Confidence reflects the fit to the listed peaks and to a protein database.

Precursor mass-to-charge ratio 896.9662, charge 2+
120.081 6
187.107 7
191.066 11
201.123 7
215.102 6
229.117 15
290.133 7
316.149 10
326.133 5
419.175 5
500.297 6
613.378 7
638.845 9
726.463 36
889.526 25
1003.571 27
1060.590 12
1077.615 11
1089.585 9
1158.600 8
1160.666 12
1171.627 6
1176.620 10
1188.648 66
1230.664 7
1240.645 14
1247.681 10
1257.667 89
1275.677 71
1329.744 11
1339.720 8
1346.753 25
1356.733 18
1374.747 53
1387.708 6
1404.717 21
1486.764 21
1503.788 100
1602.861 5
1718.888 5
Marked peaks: 191.066 (y2) | 290.133 (y3) | 419.175 (y4) | 500.297 (b4) | 613.378 (b5) | 726.463 (b6) | 889.526 (b7) | 1003.571 (b8) | 1060.590 (b9) | 1188.648 (b10) | 1275.677 (b11) | 1374.747 (b12) | 1503.788 (b13) | 1602.861 (b14) | 1171.627 (b10-17) | 1257.667 (b11-18) | 1356.733 (b12-18) | 1486.764 (b13-17) | 1247.681 (a11) | 1346.753 (a12) | 187.107 (int(SV)) | 201.123 (int(VE-28)) | 215.102 (int(VD)) | 229.117 (int(VE)) | 316.149 (int(SVE)) | 120.081 (imm(F))
Suggested sequence: VPFRILYNGQSVEVDG
Posterior probability: 99%
Mods: none | Chemical formula: C81H125N21O25 | Error: +1.3 ppm | Matched intensity: 82% | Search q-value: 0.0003 | Protein: Receptor-type tyrosine-protein phosphatase F (PTPRF, A7MBJ4) | Residues: 1033-1048 | Neutral mass: 1791.918 Da | Stretches of unproven order: V1-R4, D15-G16

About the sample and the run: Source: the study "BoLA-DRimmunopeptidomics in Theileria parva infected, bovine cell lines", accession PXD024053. The biological material was derived from Bos taurus. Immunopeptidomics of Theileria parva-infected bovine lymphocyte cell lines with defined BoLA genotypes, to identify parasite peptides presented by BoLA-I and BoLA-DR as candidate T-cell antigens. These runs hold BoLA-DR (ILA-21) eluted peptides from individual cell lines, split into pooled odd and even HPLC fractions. Undigested sample; no protease applied.